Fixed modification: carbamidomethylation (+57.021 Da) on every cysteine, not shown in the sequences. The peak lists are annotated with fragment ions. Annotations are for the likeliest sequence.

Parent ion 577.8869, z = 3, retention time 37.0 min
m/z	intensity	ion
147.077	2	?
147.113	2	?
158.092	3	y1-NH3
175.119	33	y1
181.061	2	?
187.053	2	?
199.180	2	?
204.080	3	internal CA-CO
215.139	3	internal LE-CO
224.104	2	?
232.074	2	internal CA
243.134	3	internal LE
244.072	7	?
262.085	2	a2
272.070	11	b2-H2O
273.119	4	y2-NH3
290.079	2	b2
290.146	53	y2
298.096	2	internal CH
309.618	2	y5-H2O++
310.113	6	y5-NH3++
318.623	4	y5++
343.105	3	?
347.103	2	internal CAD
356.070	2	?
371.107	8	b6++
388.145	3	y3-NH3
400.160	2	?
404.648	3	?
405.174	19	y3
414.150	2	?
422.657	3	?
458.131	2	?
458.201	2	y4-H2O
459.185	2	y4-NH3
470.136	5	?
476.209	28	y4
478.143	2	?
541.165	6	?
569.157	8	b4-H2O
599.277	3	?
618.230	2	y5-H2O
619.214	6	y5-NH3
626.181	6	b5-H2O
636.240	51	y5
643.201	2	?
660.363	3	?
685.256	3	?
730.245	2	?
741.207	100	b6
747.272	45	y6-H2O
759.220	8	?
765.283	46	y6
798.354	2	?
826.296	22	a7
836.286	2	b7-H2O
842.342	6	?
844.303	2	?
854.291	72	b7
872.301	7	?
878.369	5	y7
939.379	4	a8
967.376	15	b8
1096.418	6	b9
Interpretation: ECCHGD(-h2o)LLECADDR, probability 0.65; alternatively ECCHGDLLE(-h2o)CADDR, probability 0.10; alternatively E(-h2o)CCHGDLLECADDR, probability 0.10
Too few site-determining ions to place the modification firmly.

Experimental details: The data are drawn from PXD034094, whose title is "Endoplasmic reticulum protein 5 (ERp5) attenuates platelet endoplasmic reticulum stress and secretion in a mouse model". Organism(s): Mus musculus. Conditions of this sample: genotype: wild type; material: platelet releasate; treatment: thrombin 0.5 U/ml; time: 5 min; sex: male. The peptides result from digestion with trypsin. Instrument: Q Exactive HF (fragmentation by HCD).